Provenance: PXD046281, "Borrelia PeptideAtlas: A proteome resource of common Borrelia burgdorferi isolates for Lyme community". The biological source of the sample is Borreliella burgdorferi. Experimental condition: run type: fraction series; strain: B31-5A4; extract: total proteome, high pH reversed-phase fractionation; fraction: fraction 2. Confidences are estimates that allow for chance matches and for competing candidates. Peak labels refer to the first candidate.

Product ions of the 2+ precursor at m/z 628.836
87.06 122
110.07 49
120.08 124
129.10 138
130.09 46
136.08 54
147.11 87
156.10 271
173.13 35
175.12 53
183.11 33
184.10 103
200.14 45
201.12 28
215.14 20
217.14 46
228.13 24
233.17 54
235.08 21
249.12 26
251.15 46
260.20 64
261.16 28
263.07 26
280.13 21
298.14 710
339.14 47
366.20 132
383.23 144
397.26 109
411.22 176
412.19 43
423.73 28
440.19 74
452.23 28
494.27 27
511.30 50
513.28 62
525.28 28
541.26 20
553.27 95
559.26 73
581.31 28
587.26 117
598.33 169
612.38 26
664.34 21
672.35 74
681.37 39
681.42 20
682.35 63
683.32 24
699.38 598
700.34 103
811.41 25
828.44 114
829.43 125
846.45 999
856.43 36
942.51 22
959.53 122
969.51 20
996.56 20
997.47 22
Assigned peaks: no ion series assigned
Interpretation: unknown